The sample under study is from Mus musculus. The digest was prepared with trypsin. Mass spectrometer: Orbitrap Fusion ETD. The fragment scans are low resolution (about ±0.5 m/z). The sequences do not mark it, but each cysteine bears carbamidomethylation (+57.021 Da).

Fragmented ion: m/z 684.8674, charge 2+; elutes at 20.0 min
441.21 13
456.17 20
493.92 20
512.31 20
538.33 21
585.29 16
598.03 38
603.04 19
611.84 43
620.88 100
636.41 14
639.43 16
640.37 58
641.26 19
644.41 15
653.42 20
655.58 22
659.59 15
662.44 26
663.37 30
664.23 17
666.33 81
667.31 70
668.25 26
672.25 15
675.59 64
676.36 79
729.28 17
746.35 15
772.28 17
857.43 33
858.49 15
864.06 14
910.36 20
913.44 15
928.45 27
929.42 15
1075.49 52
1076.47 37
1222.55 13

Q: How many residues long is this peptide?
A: Its length is 12 residues.

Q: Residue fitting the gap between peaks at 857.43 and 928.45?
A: Difference 71.02, in line with alanine (A) (residue mass 71.04).

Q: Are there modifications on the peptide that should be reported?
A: The answer is no.

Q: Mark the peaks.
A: y3 +FFK at 441.21 | y4 +A at 512.31 | y5 +K at 640.37 | y8 +EGS at 913.44 | b4 at 456.17 | b5 +E at 585.29 | b7 +GS at 729.28 | b8 +K at 857.43 | b9 +A at 928.45 | b10 +F at 1075.49 | b10^2 at 538.33 | b11 +F at 1222.55 | b11^2 at 611.84 | b9-H2O at 910.36 | prec-H2O^2 at 675.59 | y5 isotope at 641.26 | b8 isotope at 858.49 | b9 isotope at 929.42 | b10 isotope at 1076.47

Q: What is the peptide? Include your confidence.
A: IARDEGSKAFFK, probability 0.99

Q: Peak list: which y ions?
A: y3, y4, y5 and y8.